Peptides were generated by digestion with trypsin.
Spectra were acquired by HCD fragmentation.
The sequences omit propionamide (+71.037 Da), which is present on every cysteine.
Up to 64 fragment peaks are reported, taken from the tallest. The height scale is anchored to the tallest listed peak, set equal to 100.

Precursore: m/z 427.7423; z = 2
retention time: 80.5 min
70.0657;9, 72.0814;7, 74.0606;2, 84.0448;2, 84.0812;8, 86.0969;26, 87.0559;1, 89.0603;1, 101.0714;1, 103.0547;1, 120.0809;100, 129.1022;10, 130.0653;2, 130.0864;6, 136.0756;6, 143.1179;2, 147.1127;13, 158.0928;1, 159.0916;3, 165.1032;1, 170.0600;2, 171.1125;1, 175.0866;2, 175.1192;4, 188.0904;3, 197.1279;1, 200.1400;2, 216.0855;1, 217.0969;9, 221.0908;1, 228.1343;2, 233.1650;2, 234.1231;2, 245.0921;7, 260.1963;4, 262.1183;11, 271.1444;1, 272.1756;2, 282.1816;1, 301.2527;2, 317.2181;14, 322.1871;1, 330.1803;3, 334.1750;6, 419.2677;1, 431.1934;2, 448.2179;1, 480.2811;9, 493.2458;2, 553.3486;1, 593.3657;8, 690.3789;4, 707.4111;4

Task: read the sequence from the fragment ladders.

For precursor m/z 427.7423 and charge 2+: neutral mass 853.470 Da.

y ladder as read from the C-terminus, with water plus a proton (19.018) as the base:
y1 147.1127: +128.0949 = K
y2 260.1963: +113.0836 = L/I
y3 317.2181: +57.0218 = G
y4 480.2811: +163.0630 = Y
y5 593.3657: +113.0846 = L/I
y6 707.4111: +114.0454 = N
From the last y ion to the intact peptide (MH+): 147.07 = F

For the matched peptide, FNLYGLK, the calculated mass is 853.470 Da. Telling L from I takes more than these masses.

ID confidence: 99%
Matched peaks: 84.0812 = K-NH3 immonium, 86.0969 = L/I immonium, 87.0559 = N immonium, 120.0809 = F immonium, 129.1022 = y1-H2O+, 130.0864 = y1-NH3+, 136.0756 = Y immonium, 143.1179 = int(GL-CO), 147.1127 = y1+, 171.1125 = int(GL), 200.1400 = int(NL-CO), 221.0908 = int(YG), 228.1343 = int(NL), 234.1231 = a2+, 245.0921 = b2-NH3+, 260.1963 = y2+, 262.1183 = b2+, 317.2181 = y3+, 334.1750 = int(LYG), 448.2179 = int(NLYG), 480.2811 = y4+, 593.3657 = y5+, 690.3789 = y6-NH3+, 707.4111 = y6+